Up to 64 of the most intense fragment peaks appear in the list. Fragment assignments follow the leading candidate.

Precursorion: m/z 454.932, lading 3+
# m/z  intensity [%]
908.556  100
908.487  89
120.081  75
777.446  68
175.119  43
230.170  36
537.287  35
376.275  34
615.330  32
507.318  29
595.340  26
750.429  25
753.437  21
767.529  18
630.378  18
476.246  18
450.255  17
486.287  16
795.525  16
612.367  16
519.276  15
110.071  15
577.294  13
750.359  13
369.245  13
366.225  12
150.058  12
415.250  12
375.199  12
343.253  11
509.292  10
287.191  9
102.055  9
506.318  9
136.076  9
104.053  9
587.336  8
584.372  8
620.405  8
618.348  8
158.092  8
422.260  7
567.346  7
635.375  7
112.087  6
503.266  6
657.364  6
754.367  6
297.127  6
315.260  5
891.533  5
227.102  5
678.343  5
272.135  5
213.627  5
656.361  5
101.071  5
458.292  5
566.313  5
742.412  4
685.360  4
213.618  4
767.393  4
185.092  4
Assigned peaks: y1 +K[TMT6plex] = 376.275, y2 +M = 507.318, y3 +Q = 635.375, b1 +[TMT6plex]-G = 287.191, b2 +Q = 415.250, b3 +A = 486.287, b4 +E = 615.330, y3-NH3 = 618.348, a3 = 458.292, a4 = 587.336, immonium Q = 101.071, immonium E = 102.055, immonium M = 104.053, tag ion = 230.170
ID: [TMT6plex]-GQAELQMK[TMT6plex] (99%)
Mods: a TMT 6/10/11-plex tag on the N-terminus and a TMT 6/10/11-plex tag on K8; Elemental formula: C53[13C]8H105N13[15N]2O17S; Calculated monoisotopic mass: 1361.7743 Da; Intensity explained: 20%; Bonds covered: 7 of 7; Protein: Nesprin-2 (SYNE2, Q8WXH0); Position in protein: 2684-2691; Organism: Homo sapiens; Residues the ladder does not order: none

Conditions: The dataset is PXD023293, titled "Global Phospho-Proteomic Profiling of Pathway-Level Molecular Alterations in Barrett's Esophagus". The sample material stems from Homo sapiens. Digestion enzyme: trypsin. Instrument used: Q Exactive HF-X. Note that fragments of known charge are reported as if singly charged.